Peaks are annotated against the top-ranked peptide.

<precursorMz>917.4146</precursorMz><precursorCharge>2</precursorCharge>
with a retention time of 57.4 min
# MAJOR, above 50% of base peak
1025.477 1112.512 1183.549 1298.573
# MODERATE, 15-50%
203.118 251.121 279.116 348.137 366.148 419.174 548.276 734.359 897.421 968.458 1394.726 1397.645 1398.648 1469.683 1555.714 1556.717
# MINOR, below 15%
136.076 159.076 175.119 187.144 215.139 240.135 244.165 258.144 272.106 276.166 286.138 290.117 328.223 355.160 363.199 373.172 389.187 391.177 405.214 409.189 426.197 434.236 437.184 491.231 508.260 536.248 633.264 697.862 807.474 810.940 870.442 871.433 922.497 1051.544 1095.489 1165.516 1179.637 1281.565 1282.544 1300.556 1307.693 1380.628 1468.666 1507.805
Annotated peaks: {"immonium Y": 136.076, "internal-SA": 159.076, "y1": 175.119, "internal-SAV-H2O": 240.135, "a2": 251.121, "internal-SAV": 258.144, "internal-MSA-H2O": 272.106, "y2": 276.166, "b2": 279.116, "internal-AVD": 286.138, "internal-MSA": 290.117, "b3-H2O": 348.137, "y3": 363.199, "b3": 366.148, "internal-SAVD": 373.172, "internal-MSAV": 389.187, "a4": 409.189, "b4-H2O": 419.174, "y4": 434.236, "b4": 437.184, "a5": 508.260, "b5": 536.248, "y5": 548.276, "b6-H2O": 633.264, "y6": 734.359, "y7": 897.421, "y8": 968.458, "y9": 1025.477, "y10-NH3": 1095.489, "y10": 1112.512, "y11": 1183.549, "y12": 1298.573, "y13-NH3": 1380.628, "y13": 1397.645, "y13 M+1": 1398.648, "y15": 1555.714, "y15 M+1": 1556.717}
Assignment: FMSAVDASGAYWNASTR
Assignment confidence: 99%
Mods: none | Precursor mass error: -0.3 ppm | Explained intensity: 80% | Bond coverage: 15 of 16 | Protein: glutamate-5-semialdehyde dehydrogenase (SMACR_08386, A0A8S8ZL34) | Protein positions: 366-382 | Species: Sordaria macrospora | Measured neutral mass: 1832.815 Da | Stretches of unproven order: F1-M2
Likely also present: TLLLSQKEDGYLLVSR/2 at m/z 918.02, with b2 215.139, b3 328.223, y7 807.474, y8 922.497, y9 1051.544, y10 1179.637, y11 1307.693, y12 1394.726, y13 1507.805

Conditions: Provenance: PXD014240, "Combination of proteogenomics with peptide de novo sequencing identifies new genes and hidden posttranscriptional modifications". The sample was obtained from Sordaria macrospora. The sample: strain: R19027 (wild type); genotype: wild type; genome: PRJNA391581; material: mycelium; time: 7 days; medium: BMM liquid medium; method: trypsin digestion, pH 8. Cleaved with trypsin.